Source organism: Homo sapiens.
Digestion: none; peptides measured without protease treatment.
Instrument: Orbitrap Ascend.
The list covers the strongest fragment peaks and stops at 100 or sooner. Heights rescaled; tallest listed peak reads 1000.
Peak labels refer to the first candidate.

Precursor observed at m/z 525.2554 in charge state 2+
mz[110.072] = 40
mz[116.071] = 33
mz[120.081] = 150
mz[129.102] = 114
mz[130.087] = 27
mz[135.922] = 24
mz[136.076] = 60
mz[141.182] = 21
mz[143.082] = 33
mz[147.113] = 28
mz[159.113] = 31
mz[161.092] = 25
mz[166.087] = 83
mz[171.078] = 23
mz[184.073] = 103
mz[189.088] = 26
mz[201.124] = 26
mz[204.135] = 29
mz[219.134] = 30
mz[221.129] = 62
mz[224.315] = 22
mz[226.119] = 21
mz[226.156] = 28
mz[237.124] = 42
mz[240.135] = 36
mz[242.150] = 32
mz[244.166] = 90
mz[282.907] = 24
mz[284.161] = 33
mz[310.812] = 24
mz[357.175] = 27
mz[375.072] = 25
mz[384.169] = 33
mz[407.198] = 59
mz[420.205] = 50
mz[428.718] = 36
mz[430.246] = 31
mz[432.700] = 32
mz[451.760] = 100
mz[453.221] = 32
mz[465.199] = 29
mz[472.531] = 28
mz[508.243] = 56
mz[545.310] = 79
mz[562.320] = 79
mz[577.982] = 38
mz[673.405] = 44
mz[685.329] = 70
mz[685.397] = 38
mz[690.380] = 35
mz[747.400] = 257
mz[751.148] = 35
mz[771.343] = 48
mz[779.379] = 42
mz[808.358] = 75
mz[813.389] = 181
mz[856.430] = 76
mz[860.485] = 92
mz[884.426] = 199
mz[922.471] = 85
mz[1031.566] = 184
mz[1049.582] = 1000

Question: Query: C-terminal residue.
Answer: Phenylalanine (F).

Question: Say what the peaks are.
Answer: 166.09 y1 +F, 237.12 y2 +A, 808.36 y7, 242.15 b2 +IQ, 357.18 b3 +D, 685.33 b6 +RGD, 813.39 b7 +Q, 407.20 b7^2, 884.43 b8 +A, 856.43 a8, 120.08 Imm-F

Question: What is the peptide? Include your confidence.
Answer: IQDRGDQAF
P(correct): 99%

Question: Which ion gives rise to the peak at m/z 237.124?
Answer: The peak at m/z 237.124 is the ion y2, which here means the last 2 residues (AF), charge 1+.